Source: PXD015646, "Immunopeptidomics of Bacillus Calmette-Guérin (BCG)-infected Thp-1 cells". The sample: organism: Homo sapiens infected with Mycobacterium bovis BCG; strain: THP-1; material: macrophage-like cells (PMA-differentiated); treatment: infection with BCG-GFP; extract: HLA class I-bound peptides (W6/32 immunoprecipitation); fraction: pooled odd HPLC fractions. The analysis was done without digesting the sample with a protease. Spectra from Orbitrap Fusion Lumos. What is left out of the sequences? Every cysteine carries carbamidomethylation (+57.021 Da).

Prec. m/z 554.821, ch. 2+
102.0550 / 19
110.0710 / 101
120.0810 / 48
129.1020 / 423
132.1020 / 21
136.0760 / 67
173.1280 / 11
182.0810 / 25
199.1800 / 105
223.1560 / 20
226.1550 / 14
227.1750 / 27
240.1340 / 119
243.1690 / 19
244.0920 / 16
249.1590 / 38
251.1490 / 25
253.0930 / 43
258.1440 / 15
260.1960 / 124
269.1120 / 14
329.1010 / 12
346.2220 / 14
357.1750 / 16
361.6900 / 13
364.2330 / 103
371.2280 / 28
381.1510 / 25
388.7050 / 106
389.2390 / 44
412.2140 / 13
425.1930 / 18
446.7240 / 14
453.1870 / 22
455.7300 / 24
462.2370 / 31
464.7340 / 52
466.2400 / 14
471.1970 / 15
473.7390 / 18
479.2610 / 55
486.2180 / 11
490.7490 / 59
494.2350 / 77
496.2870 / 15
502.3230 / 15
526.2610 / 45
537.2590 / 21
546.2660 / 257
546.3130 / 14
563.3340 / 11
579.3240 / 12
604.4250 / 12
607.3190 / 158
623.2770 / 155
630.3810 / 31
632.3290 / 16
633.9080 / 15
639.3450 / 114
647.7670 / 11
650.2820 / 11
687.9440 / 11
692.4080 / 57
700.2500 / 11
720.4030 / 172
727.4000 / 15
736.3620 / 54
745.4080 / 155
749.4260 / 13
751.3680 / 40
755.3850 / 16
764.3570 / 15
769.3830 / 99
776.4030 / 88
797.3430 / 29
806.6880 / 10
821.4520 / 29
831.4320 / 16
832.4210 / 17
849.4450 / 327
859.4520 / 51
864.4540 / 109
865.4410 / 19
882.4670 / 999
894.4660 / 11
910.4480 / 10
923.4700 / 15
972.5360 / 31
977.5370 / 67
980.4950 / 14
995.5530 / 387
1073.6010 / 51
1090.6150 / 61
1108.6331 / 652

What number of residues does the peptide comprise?
The peptide has 9 residues.

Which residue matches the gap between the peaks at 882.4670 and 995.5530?
The step is 113.0860; leucine or isoleucine (L/I) has residue mass 113.0841 and matches it.

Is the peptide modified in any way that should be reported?
Negative.

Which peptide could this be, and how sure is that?
  LLHDQIEKL, 0.99

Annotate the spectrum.
102.0550 -> Imm-E, 110.0710 -> Imm-H, 132.1020 -> y1, 199.1800 -> a2, 223.1560 -> internal LH-CO, 227.1750 -> b2, 240.1340 -> b4 2+, 243.1690 -> y2-NH3, 244.0920 -> internal DQ, 251.1490 -> internal LH, 253.0930 -> internal HD, 258.1440 -> internal EK, 260.1960 -> y2, 346.2220 -> b3-H2O, 357.1750 -> internal DQI, 364.2330 -> b3, 371.2280 -> y3-H2O, 381.1510 -> internal HDQ, 389.2390 -> y3, 479.2610 -> b4, 486.2180 -> internal DQIE, 494.2350 -> internal LHDQ, 502.3230 -> y4, 546.3130 -> precursor-NH3 2+, 579.3240 -> a5, 607.3190 -> b5, 630.3810 -> y5, 692.4080 -> a6, 720.4030 -> b6, 727.4000 -> y6-H2O, 745.4080 -> y6, 821.4520 -> a7, 831.4320 -> b7-H2O, 832.4210 -> b7-NH3, 849.4450 -> b7, 864.4540 -> y7-H2O, 865.4410 -> y7-NH3, 882.4670 -> y7, 977.5370 -> b8, 995.5530 -> y8, 1108.6331 -> precursor

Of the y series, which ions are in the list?
y1, y2, y3, y4, y5, y6, y7 and y8.

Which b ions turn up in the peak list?
b2, b3, b4, b5, b6, b7 and b8.

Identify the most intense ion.
m/z 882.4670 = y7; the last 7 residues (HDQIEKL), charge 1+.

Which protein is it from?
Nucleoprotein TPR (TPR, P12270, Homo sapiens), residues 1158 to 1166.